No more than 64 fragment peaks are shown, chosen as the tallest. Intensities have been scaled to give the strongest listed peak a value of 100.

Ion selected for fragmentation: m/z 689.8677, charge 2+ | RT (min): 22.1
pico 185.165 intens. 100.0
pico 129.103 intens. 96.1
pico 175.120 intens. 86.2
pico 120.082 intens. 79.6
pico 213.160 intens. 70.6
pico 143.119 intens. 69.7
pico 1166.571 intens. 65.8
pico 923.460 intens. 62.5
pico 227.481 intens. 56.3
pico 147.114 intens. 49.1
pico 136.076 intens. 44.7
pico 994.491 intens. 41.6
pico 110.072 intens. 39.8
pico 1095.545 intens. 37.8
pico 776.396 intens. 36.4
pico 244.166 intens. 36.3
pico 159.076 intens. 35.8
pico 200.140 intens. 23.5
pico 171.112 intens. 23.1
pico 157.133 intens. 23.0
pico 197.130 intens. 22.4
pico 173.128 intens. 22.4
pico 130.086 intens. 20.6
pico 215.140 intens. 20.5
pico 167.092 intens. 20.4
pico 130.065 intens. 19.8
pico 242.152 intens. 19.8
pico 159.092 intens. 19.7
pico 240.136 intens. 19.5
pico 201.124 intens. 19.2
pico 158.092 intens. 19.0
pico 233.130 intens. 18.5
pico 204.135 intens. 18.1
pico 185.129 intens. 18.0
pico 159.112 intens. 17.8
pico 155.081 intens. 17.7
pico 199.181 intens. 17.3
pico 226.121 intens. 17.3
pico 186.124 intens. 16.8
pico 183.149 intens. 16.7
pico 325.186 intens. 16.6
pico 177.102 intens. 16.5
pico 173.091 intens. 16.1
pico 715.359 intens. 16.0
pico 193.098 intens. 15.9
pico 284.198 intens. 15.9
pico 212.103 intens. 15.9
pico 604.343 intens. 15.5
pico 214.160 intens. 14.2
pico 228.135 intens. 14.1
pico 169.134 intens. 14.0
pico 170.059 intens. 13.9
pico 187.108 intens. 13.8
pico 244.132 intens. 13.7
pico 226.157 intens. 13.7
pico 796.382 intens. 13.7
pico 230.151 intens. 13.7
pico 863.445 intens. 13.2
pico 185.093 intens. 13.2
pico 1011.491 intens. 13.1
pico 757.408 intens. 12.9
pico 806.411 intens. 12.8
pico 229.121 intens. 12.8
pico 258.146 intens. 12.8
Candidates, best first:
1) VLATAFD(cam)TTLGGR 0.90
PTMs: carbamidomethylation on D7
Monoisotopic mass: 1377.7252 Da
Error: -3.2 ppm
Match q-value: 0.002
Organism: Homo sapiens
Precursor neutral mass: 1377.721 Da
Peaks accounted for:
mz,ion
175.120,y1 +R
604.343,y6
776.396,y7 +D(cam)
923.460,y8 +F
994.491,y9 +A
1095.545,y10 +T
1166.571,y11 +A
213.160,b2 +VL
284.198,b3 +A
158.092,y1-NH3
185.165,a2
226.121,internal ATA-H2O
228.135,internal LGG
244.132,internal ATA
120.082,imm(F)

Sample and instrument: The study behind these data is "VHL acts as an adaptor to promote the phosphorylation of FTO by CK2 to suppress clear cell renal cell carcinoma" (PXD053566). The sample is from Homo sapiens. Enzyme used for proteolysis: trypsin. Spectra from Q Exactive HF, fragmentation method HCD.